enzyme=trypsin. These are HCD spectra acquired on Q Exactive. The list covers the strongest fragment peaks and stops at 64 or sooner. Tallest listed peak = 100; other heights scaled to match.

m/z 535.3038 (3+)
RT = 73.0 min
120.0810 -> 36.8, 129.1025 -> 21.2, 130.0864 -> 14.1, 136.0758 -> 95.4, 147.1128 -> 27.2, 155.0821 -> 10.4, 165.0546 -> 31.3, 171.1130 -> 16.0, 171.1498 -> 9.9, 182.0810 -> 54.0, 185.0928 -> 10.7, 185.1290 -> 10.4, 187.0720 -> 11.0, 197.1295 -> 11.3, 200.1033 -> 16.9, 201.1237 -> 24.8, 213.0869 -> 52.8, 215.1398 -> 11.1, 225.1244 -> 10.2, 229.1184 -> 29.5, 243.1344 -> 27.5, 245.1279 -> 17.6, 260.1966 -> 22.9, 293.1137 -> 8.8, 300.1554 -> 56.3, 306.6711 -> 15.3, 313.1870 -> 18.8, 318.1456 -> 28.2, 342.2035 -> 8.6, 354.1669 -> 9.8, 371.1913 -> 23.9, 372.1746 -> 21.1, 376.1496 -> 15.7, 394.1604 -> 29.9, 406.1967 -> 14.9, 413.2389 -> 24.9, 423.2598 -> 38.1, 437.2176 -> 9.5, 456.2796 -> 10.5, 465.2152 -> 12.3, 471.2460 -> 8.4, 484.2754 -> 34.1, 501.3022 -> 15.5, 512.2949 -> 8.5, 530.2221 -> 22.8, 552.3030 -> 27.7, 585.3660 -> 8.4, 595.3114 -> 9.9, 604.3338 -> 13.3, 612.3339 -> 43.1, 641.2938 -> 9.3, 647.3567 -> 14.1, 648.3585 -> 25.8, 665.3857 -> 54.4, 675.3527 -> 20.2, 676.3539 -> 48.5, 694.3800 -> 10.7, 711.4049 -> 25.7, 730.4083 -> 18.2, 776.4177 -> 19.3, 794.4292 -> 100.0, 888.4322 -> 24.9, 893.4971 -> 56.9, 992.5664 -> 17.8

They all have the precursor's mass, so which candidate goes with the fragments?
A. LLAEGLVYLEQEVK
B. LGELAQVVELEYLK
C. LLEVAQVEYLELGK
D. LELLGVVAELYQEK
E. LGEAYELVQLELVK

It is B, LGELAQVVELEYLK. Matched fragment ions of the b and y series: 2 for A, 14 for B, 1 for C, 2 for D and 4 for E.

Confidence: almost certain
Marked peaks: 129.10: y1-H2O+, 130.09: y1-NH3+, 136.08: imm(Y), 147.11: y1+, 171.11: b2+, 185.13: int LA, 187.07: int GE, 200.10: int AQ, 201.12: int VE-CO, 215.14: int EL-CO, 225.12: int EL-H2O, 229.12: int VE, 243.13: int EL, 260.20: y2+, 293.11: int EY, 300.16: b3+, 313.19: int LAQ, 342.20: int VEL, 354.17: int ELE-H2O, 371.19: int GELA, 372.17: int ELE, 406.20: int LEY, 413.24: b4+, 423.26: y3+, 456.28: a5+, 471.25: int VELE, 484.28: b5+, 552.30: y4+, 595.31: b6-NH3+, 612.33: b6+, 648.36: y5-NH3+, 665.39: y5+, 694.38: b7-NH3+, 711.40: b7+, 776.42: y6-H2O+, 794.43: y6+, 893.50: y7+, 992.57: y8+